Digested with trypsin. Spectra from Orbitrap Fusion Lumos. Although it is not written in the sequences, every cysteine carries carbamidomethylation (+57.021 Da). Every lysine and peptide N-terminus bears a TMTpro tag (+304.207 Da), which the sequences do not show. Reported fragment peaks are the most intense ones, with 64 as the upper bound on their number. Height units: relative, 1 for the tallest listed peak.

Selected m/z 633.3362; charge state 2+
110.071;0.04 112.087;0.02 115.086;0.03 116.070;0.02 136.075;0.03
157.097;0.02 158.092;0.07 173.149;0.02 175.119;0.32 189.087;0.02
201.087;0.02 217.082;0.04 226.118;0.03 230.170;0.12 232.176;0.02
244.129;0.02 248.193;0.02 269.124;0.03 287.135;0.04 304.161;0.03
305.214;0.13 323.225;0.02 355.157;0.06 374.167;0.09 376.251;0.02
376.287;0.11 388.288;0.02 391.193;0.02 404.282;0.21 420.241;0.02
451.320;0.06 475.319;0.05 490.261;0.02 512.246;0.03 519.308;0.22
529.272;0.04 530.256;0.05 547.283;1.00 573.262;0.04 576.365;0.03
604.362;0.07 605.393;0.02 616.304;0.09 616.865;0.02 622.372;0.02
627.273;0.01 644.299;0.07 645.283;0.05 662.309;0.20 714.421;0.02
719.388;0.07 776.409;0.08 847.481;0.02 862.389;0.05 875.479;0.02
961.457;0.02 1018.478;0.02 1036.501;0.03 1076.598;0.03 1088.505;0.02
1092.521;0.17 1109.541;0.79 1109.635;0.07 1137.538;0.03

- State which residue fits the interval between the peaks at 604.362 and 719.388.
  The peaks are 115.026 apart, matching asparagine (N) with deamidation with residue mass 115.027.

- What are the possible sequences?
  VAEN(deam)GVSER - 0.99

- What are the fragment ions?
  y5 = 547.283, y1 = 175.119, b1 = 404.282, y6 = 662.309, cleaved tag = 305.214, a1 = 376.287, y3-NH3 = 374.167, b5 = 776.409, y6-H2O = 644.299, y1-NH3 = 158.092, b4 = 719.388, b3 = 604.362, y5-NH3 = 530.256, b2 = 475.319, y6-NH3 = 645.283, y8 = 862.389, internal SE = 217.082, y2-NH3 = 287.135, y5-H2O = 529.272, internal GVS-H2O = 226.118, y2 = 304.161, a3 = 576.365, y3 = 391.193, immonium R-NH3 = 112.087, internal SE-CO = 189.087, internal GVS = 244.129, b6 = 875.479, y4 = 490.261, a6 = 847.481, internal AE = 201.087, internal GV = 157.097

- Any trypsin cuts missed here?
  None present.

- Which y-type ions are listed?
  y1, y2, y3, y4, y5, y6 and y8.

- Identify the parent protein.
  Histone-lysine N-methyltransferase EHMT1 (Ehmt1, Q5DW34), residues 92 to 100.